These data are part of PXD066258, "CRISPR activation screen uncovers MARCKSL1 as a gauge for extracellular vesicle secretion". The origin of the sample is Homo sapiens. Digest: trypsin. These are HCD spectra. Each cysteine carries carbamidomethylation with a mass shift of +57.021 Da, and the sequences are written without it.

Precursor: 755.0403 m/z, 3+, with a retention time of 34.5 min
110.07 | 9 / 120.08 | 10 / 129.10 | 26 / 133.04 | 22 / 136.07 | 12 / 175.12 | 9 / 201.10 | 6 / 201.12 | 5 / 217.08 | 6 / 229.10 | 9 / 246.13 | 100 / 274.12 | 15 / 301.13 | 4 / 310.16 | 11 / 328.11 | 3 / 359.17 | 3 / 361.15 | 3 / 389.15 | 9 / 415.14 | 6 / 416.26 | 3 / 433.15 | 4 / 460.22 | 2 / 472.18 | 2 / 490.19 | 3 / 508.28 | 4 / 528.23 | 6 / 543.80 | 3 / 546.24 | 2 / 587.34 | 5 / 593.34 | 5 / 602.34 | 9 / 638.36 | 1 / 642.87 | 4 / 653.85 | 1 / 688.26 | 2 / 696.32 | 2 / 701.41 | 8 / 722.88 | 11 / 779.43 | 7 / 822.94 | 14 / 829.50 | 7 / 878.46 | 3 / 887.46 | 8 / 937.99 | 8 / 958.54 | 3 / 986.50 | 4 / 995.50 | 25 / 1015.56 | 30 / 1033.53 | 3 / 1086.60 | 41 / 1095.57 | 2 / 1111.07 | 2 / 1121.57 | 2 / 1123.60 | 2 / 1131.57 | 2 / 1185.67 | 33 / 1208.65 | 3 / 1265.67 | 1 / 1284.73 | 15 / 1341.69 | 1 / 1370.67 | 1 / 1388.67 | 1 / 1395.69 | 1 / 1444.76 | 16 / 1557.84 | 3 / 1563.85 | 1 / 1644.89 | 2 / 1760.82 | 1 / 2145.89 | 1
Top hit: CIDTESLCVVAGEKVWQIR (99%)
Monoisotopic mass: 2262.1137 Da
Precursor mass error: -6.4 ppm
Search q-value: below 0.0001
Source protein: Exosome complex component RRP45 (EXOSC9, Q06265)
Protein positions: 115-133
Protein's organism: Homo sapiens
Measured neutral mass: 2262.099 Da
Peak assignments:
y1+	175.12
y3+	416.26
y4+	602.34
y5+	701.41
y6+	829.50
y7+	958.54
y8+	1015.56
y8++	508.28
y9+	1086.60
y9++	543.80
y10+	1185.67
y10++	593.34
y11+	1284.73
y11++	642.87
y12+	1444.76
y12++	722.88
y13+	1557.84
y13++	779.43
y14+	1644.89
y14++	822.94
y15++	887.46
y16++	937.99
y17++	995.50
b2+	274.12
b3+	389.15
b4+	490.19
y15-H2O++	878.46
y17-H2O++	986.50
b4-H2O+	472.18
b6-H2O+	688.26
a1+	133.04
a2+	246.13
a3+	361.15
internal SL	201.12
internal DT	217.08
internal CVV	359.17
internal DTES	433.15
internal SLCV	460.22